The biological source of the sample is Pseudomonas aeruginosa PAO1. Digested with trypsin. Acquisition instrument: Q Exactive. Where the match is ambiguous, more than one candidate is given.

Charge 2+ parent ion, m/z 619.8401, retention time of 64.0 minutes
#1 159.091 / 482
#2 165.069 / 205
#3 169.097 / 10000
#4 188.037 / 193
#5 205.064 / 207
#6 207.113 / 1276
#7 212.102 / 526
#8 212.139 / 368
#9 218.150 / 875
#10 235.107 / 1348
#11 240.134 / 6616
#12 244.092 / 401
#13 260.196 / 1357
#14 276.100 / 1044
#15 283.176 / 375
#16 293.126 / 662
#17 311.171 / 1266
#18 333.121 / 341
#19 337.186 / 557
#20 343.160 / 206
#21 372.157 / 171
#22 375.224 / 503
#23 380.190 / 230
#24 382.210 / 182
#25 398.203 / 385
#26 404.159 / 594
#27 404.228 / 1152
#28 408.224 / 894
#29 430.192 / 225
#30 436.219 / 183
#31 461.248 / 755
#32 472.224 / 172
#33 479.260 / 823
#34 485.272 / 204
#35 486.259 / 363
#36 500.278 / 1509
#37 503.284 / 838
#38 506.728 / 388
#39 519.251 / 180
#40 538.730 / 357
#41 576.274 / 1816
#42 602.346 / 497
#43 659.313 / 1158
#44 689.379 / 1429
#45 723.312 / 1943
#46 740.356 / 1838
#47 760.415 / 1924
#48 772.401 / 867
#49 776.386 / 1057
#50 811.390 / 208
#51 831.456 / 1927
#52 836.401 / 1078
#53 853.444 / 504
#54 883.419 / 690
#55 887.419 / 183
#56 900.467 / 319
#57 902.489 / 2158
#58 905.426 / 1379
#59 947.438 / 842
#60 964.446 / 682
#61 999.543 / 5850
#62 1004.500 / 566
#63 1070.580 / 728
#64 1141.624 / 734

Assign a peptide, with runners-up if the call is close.
PAAPAAASVQDIK
Confidence: 0.99

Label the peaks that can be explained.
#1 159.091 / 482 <?>
#2 165.069 / 205 <?>
#3 169.097 / 10000 <b2>
#4 188.037 / 193 <?>
#5 205.064 / 207 <?>
#6 207.113 / 1276 <?>
#7 212.102 / 526 <?>
#8 212.139 / 368 <a3>
#9 218.150 / 875 <?>
#10 235.107 / 1348 <?>
#11 240.134 / 6616 <b3>
#12 244.092 / 401 <internal QD>
#13 260.196 / 1357 <y2>
#14 276.100 / 1044 <?>
#15 283.176 / 375 <?>
#16 293.126 / 662 <?>
#17 311.171 / 1266 <internal AAPA>
#18 333.121 / 341 <?>
#19 337.186 / 557 <b4>
#20 343.160 / 206 <internal VQD>
#21 372.157 / 171 <?>
#22 375.224 / 503 <y3>
#23 380.190 / 230 <?>
#24 382.210 / 182 <?>
#25 398.203 / 385 <internal PAAAS>
#26 404.159 / 594 <?>
#27 404.228 / 1152 <?>
#28 408.224 / 894 <b5>
#29 430.192 / 225 <internal SVQD>
#30 436.219 / 183 <?>
#31 461.248 / 755 <b6-H2O>
#32 472.224 / 172 <?>
#33 479.260 / 823 <b6>
#34 485.272 / 204 <y4-H2O>
#35 486.259 / 363 <y4-NH3>
#36 500.278 / 1509 <y10 2+>
#37 503.284 / 838 <y4>
#38 506.728 / 388 <?>
#39 519.251 / 180 <?>
#40 538.730 / 357 <?>
#41 576.274 / 1816 <?>
#42 602.346 / 497 <y5>
#43 659.313 / 1158 <?>
#44 689.379 / 1429 <y6>
#45 723.312 / 1943 <?>
#46 740.356 / 1838 <?>
#47 760.415 / 1924 <y7>
#48 772.401 / 867 <?>
#49 776.386 / 1057 <?>
#50 811.390 / 208 <?>
#51 831.456 / 1927 <y8>
#52 836.401 / 1078 <?>
#53 853.444 / 504 <?>
#54 883.419 / 690 <?>
#55 887.419 / 183 <?>
#56 900.467 / 319 <?>
#57 902.489 / 2158 <y9>
#58 905.426 / 1379 <?>
#59 947.438 / 842 <?>
#60 964.446 / 682 <?>
#61 999.543 / 5850 <y10>
#62 1004.500 / 566 <?>
#63 1070.580 / 728 <y11>
#64 1141.624 / 734 <y12>

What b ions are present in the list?
b2, b3, b4, b5 and b6.

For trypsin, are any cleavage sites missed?
It has none.

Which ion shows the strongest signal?
The m/z 169.097 peak is b2, meaning the first 2 residues (PA), charge 1+.